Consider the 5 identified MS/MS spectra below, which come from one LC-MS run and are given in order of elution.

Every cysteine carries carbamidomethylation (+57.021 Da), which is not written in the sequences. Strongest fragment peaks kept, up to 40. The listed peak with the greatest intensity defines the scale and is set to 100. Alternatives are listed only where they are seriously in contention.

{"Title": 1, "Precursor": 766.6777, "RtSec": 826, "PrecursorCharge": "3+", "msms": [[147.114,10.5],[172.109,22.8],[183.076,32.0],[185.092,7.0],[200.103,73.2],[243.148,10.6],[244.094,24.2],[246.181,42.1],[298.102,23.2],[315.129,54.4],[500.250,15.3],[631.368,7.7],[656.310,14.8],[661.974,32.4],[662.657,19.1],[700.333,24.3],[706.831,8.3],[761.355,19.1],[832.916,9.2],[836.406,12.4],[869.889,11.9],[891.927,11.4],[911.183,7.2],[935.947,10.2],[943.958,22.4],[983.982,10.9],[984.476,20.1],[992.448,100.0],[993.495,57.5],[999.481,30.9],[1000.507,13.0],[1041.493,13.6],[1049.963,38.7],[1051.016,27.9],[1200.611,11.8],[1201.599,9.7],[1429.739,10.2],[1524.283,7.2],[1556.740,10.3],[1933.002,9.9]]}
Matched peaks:
147.114,y1
246.181,y2
999.481,y9
500.250,y9(2+)
992.448,y18(2+)
661.974,y18(3+)
1049.963,y19(2+)
200.103,b2
315.129,b3
706.831,y13-NH3(2+)
183.076,b2-NH3
298.102,b3-NH3
172.109,a2
185.092,PS internal
244.094,QD internal
Match: AQDPSQNQQTSNPTHSSEDVK
Probability correct: 0.90
PTMs: none; Bond coverage: 5 of 20; Species: Homo sapiens

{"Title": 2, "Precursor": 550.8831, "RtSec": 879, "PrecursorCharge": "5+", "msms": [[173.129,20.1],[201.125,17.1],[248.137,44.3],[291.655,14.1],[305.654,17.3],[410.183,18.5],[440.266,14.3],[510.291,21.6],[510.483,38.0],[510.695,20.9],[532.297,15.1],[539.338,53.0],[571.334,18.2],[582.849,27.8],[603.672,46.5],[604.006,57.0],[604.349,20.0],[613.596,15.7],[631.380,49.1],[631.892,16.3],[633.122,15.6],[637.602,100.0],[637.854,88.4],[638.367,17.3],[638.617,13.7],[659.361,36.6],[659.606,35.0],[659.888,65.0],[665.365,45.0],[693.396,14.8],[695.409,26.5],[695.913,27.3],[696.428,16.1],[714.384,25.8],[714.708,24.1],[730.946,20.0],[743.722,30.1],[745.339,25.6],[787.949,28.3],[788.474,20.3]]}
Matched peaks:
539.338,y9(2+)
582.849,y10(2+)
631.380,y11(2+)
659.888,y12(2+)
440.266,y12(3+)
695.409,y13(2+)
787.949,y15(2+)
603.672,y17(3+)
665.365,y19(3+)
714.384,y20(3+)
410.183,b4
305.654,b6(2+)
745.339,b15(2+)
604.006,y17(3+) isotope
695.913,y13(2+) isotope
Match: GSHQLSM(+15.99)GQPHNAAGPSPHTLRRAVK
Probability correct: 0.90
PTMs: oxidation on M7; Bond coverage: 10 of 25; Species: Homo sapiens

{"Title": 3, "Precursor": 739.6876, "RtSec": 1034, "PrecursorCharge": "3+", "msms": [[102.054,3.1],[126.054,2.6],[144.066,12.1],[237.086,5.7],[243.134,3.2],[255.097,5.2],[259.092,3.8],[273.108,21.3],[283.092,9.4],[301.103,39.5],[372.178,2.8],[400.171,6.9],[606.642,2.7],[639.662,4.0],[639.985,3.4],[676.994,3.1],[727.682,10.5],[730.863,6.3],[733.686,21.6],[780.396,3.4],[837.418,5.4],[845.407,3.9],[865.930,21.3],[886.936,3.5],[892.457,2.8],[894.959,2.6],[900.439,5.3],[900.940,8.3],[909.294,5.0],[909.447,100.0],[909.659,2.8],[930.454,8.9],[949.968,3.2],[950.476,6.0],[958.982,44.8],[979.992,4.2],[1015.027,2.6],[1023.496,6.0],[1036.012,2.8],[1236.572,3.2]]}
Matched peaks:
730.863,y12(2+)
780.396,y13(2+)
837.418,y14(2+)
865.930,y15(2+)
909.447,y16(2+)
958.982,y17(2+)
1023.496,y18(2+)
301.103,b2
400.171,b3
900.439,y16-H2O(2+)
900.940,y16-NH3(2+)
949.968,y17-H2O(2+)
950.476,y17-NH3(2+)
283.092,b2-H2O
144.066,a1
273.108,a2
372.178,a3
733.686,prec-H2O(3+)
102.054,imm E
Match: (+42.01)-EEVSGNVSPGTRREYHTEK
Probability correct: 0.90
PTMs: acetylation on the N-terminus; Bond coverage: 7 of 18; Species: Homo sapiens

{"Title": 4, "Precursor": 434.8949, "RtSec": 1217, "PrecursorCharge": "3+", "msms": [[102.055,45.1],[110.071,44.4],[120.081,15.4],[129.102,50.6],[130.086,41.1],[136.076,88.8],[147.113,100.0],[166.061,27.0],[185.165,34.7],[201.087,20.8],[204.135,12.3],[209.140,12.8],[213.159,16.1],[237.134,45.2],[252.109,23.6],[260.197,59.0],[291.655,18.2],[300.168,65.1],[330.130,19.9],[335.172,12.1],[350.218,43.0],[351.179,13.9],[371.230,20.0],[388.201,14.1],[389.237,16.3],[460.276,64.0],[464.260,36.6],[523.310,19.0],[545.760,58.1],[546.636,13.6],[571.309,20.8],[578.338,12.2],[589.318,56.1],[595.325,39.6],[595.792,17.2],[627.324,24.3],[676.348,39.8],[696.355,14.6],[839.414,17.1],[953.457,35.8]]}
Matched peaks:
147.113,y1
260.197,y2
389.237,y3
460.276,y4
589.318,y5
676.348,y6
839.414,y7
953.457,y8
545.760,y9(2+)
213.159,b2
350.218,b3
464.260,b4
627.324,b5
129.102,y1-H2O
130.086,y1-NH3
371.230,y3-H2O
571.309,y5-H2O
185.165,a2
201.087,EA internal
209.140,VH-CO internal
237.134,VH internal
252.109,HN internal
330.130,EAE internal
351.179,VHN internal
102.055,imm E
110.071,imm H
136.076,imm Y
Match: IVHNYSEAEIK
Probability correct: 0.99
PTMs: none; Bond coverage: 9 of 10

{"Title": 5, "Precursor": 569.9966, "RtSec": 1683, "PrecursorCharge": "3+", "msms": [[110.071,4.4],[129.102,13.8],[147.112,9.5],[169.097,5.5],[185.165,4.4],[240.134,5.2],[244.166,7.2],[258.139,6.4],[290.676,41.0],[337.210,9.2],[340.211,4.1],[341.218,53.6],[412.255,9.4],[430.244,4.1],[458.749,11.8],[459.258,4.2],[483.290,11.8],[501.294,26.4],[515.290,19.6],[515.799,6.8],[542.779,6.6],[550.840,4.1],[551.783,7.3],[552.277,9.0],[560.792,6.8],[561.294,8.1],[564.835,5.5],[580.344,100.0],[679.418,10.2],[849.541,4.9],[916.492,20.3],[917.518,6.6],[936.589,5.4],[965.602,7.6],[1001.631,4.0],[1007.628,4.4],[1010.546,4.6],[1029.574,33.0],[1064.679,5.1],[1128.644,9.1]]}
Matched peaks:
147.112,y1
244.166,y2
341.218,y3
412.255,y4
483.290,y5
580.344,y6
290.676,y6(2+)
679.418,y7
340.211,y7(2+)
129.102,b2(2+)
430.244,b8(2+)
916.492,b9
458.749,b9(2+)
1029.574,b10
515.290,b10(2+)
1128.644,b11
169.097,PA internal
240.134,PAA internal
Match: KKPM(+15.99)SLASGLVPAAPPK
Probability correct: 0.99
PTMs: oxidation on M4; Bond coverage: 10 of 16; Species: Homo sapiens

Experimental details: The sample originates from Homo sapiens. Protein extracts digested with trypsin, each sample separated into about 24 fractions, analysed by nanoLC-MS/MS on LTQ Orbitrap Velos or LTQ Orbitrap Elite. Fragmentation = HCD.